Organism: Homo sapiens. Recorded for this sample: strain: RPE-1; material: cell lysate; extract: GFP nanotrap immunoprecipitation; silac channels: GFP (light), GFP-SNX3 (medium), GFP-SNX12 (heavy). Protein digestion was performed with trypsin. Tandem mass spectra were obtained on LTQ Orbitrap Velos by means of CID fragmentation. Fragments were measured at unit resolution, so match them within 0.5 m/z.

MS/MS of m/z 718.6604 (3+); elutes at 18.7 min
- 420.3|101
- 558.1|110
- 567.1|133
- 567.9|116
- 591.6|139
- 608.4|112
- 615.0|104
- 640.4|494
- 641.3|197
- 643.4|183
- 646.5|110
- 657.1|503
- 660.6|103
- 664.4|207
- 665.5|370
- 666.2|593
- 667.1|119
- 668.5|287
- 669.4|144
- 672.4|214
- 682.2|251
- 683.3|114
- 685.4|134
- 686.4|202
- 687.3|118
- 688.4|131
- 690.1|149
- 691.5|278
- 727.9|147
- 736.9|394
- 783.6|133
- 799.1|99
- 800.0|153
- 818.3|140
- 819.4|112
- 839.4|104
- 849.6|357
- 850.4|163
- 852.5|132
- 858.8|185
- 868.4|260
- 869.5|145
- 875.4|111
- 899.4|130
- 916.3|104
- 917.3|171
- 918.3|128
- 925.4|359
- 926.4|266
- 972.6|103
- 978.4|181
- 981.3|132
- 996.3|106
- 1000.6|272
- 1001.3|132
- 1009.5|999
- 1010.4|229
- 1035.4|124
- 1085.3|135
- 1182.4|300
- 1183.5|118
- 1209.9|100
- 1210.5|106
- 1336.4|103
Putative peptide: K[+8.0142]GEDEDK[+8.0142]GPPC[+57.0215]GPVNC[+57.0215]NEK[+8.0142] (confident, 99%)
Modifications: a heavy SILAC label on K1, a heavy SILAC label on K7, carbamidomethylation on C11, carbamidomethylation on C16 and a heavy SILAC label on K19 | Molecular formula: C67[13C]18H136N20[15N]6O34S2 | Intensity explained: 38% | Bonds covered: 11 of 18 | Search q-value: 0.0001 | Species: Homo sapiens | Observed mass: 2152.959 Da | Order taken from the database: G2-E3, E5-D6, P13-N15, C16-K19
Marked peaks:
* 558.1 = y4
* 640.4 = y11 2+
* 682.2 = b6
* 683.3 = b6 M+1
* 736.9 = y13 2+
* 799.1 = b15 2+
* 818.3 = b7
* 858.8 = y15 2+
* 868.4 = y7
* 869.5 = y7 M+1
* 875.4 = b8
* 916.3 = y16 2+
* 925.4 = y8
* 926.4 = y8 M+1
* 1000.6 = b18 2+ or y18-H2O 2+
* 1009.5 = y18 2+
* 1085.3 = y9
* 1182.4 = y10
* 1183.5 = y10 M+1